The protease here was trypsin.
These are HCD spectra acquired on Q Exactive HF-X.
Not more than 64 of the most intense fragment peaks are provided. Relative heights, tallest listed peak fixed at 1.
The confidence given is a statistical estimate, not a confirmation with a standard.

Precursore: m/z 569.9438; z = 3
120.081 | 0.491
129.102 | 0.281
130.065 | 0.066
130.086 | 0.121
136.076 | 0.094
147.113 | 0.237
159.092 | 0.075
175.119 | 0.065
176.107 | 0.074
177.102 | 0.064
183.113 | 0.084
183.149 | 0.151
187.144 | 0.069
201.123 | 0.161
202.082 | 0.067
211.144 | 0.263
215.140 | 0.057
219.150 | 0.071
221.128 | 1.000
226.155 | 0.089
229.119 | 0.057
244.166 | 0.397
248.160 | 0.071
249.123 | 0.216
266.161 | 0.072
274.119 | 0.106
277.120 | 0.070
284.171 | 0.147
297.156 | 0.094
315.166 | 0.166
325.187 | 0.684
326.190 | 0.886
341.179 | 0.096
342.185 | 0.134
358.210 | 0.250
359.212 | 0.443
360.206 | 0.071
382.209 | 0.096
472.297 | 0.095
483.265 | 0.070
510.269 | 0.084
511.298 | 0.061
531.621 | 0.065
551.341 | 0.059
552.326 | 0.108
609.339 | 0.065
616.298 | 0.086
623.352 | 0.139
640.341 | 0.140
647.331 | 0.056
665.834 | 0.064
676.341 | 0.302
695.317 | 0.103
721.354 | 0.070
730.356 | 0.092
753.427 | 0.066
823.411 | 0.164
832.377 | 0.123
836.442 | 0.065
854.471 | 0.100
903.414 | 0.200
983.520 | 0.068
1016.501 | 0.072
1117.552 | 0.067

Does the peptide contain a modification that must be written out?
Yes. Modification(s): carbamidomethylation on C10.

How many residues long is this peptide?
The peptide has 14 residues.

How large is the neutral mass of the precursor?
1706.810 Da, where the mass equals 3 times (m/z − 1.00728).

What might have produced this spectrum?
TFEVNTLAHC[+57.0215]WTTK (99%)

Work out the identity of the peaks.
147.113 y1 +K | 248.160 y2 +T | 695.317 y5 +C[+57.0215]WT | 832.377 y6 +H | 903.414 y7 +A | 1016.501 y8 +L | 1117.552 y9 +T | 616.298 y10^2 +N | 665.834 y11^2 +V | 730.356 y12^2 +E | 249.123 b2 +TF | 129.102 y1-18 | 130.086 y1-17 | 721.354 y12-18^2 | 221.128 a2 | 297.156 int VNT-18 | 315.166 int VNT | 120.081 F immonium | 159.092 W immonium